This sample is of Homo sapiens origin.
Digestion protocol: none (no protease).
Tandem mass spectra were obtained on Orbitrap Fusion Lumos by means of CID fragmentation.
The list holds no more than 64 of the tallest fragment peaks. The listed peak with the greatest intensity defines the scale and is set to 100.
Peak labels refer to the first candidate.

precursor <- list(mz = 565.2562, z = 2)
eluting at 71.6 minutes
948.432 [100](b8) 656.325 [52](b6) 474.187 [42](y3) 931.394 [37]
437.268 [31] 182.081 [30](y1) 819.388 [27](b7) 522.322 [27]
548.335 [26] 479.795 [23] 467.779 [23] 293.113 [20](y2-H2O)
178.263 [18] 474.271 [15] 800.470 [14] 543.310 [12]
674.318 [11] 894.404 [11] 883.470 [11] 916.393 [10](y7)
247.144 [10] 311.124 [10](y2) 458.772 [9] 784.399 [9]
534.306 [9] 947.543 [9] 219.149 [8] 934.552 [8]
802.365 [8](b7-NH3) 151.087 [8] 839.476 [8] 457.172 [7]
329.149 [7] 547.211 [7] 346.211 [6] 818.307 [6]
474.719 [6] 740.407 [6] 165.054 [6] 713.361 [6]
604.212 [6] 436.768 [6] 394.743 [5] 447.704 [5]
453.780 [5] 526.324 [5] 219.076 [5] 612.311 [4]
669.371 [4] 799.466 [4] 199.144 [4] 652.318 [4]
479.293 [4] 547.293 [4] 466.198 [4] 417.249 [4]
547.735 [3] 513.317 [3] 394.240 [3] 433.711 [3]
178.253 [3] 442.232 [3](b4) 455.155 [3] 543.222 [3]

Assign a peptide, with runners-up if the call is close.
NVLDDVYEY
Confidence: confident, 99%

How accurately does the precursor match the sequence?
Computed m/z 565.2560, giving +0.3 ppm error.

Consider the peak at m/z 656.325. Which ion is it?
The ion b6 gives the peak at m/z 656.325; it corresponds to the first 6 residues (NVLDDV), charge 1+.

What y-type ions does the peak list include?
y1, y2, y3 and y7.

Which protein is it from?
Rap guanine nucleotide exchange factor 5 (RAPGEF5, Q92565), residues 178 to 186.